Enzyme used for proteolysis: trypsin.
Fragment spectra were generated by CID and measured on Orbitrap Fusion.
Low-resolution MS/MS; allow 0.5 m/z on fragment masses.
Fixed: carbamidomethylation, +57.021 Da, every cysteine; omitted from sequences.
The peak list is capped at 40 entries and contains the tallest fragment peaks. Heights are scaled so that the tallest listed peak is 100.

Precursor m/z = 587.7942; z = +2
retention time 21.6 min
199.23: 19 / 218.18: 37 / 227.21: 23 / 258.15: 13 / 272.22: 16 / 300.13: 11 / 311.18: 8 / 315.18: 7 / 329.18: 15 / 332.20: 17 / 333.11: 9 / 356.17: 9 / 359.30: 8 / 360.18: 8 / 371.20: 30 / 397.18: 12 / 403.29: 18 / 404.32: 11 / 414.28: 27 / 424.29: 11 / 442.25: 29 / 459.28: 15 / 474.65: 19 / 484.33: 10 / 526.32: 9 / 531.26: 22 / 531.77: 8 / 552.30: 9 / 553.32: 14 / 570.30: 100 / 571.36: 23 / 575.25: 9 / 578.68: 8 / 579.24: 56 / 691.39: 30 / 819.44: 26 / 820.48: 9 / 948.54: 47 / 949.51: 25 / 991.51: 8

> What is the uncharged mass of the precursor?
The m/z less the proton mass (1.00728), all multiplied by 2, is 1173.574 Da.

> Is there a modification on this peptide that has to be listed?
No reportable modification.

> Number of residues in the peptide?
It contains 10 residues.

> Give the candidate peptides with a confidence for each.
ILEQCQANAK
Match confidence: 0.99

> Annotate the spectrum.
579.24  precursor-H2O 2+
948.54  y_8
218.18  y_2
691.39  y_6
819.44  y_7
949.51  y_8 iso1
227.21  b_2
531.26  y_5 or y_9 2+
199.23  a_2
403.29  y_4
332.20  y_3
484.33  b_4
820.48  y_7 iso1
356.17  b_3
315.18  y_3-NH3

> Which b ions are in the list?
b2, b3 and b4.

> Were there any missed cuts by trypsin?
No missed sites.

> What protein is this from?
NAD(P)-binding domain-containing protein (AB1Y20_003706, A0AB34J5E6), residues 293 to 302.